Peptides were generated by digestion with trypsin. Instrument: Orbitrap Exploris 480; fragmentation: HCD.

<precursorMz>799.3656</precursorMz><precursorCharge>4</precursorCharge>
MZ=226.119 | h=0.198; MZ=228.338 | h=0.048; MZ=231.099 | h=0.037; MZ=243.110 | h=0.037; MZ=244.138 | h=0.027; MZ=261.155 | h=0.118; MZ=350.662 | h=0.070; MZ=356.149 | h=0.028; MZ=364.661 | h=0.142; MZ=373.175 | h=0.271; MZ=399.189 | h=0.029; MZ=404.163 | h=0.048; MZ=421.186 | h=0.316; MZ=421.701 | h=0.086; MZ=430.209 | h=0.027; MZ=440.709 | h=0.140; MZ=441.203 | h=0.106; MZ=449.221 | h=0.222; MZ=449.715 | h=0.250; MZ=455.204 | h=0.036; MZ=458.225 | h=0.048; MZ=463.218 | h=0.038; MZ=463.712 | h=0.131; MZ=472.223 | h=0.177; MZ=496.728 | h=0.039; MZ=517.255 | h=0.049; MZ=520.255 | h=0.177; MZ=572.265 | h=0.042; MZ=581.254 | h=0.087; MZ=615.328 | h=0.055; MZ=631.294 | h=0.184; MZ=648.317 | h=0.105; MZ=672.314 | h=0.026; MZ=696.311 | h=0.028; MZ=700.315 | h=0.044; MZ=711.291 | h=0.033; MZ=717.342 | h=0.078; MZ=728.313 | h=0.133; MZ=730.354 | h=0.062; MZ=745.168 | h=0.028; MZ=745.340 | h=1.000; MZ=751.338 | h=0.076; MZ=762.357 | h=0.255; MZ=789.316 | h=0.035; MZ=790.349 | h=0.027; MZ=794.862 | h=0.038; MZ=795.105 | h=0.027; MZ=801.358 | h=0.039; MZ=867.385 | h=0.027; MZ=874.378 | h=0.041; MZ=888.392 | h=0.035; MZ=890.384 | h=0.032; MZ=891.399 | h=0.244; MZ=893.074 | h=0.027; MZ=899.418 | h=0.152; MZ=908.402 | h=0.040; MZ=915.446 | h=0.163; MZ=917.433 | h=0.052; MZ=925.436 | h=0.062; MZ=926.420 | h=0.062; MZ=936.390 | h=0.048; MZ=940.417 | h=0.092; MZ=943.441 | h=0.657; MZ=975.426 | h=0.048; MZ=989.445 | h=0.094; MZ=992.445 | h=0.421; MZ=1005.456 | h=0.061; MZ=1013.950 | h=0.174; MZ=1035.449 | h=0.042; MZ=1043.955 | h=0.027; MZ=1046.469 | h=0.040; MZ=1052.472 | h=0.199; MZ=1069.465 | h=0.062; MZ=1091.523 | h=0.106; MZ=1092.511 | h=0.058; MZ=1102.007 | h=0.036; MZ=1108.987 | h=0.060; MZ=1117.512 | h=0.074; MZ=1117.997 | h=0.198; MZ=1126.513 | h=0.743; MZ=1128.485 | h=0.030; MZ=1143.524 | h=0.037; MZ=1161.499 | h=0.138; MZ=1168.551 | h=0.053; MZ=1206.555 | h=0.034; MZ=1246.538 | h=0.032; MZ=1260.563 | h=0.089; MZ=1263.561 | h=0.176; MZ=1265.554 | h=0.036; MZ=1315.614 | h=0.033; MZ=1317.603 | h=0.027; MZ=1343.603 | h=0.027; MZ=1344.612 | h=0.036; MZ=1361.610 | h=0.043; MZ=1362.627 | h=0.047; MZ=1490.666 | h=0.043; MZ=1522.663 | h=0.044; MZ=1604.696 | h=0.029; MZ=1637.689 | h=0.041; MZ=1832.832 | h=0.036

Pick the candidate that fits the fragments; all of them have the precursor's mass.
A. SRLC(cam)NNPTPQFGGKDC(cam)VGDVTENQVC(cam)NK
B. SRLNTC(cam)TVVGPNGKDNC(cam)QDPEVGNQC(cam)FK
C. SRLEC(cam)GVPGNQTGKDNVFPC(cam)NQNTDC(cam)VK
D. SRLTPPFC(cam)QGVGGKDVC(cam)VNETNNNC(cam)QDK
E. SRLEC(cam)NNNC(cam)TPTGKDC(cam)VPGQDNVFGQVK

Answer: A
Tally of matched b and y ions: 32 for A, 2 for B, 1 for C, 1 for D and 3 for E.

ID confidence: 99%
Fragment matches:
261.16: y2
421.19: y3
520.26: y4
648.32: y5
762.36: y6
891.40: y7
992.45: y8
496.73: y8++
1091.52: y9
1206.56: y10
1263.56: y11
1362.63: y12
1522.66: y13
1637.69: y14
940.42: y17++
1013.95: y18++
1126.51: y20++
751.34: y20+++
244.14: b2
517.26: b4
631.29: b5
745.34: b6
373.18: b6++
421.70: b7++
943.44: b8
472.22: b8++
1168.55: b10
1315.61: b11
1832.83: b16
1052.47: b19++
1102.01: b20++
925.44: b25+++
404.16: y3-NH3
874.38: y7-NH3
975.43: y8-NH3
1246.54: y11-NH3
1344.61: y12-H2O
1069.47: y19-NH3++
1117.51: y20-H2O++
1118.00: y20-NH3++
728.31: b6-NH3
364.66: b6-NH3++
926.42: b8-NH3
463.22: b8-H2O++
463.71: b8-NH3++
908.40: b16-NH3++
1043.96: b19-NH3++
1143.52: b21-H2O++
1265.55: b23-NH3++
717.34: a6
915.45: a8
794.86: precursor-H2O++++
795.11: precursor-NH3++++
226.12: int PQ
231.10: int TE
243.11: int NQ
430.21: int PQFG
615.33: int PQFGGK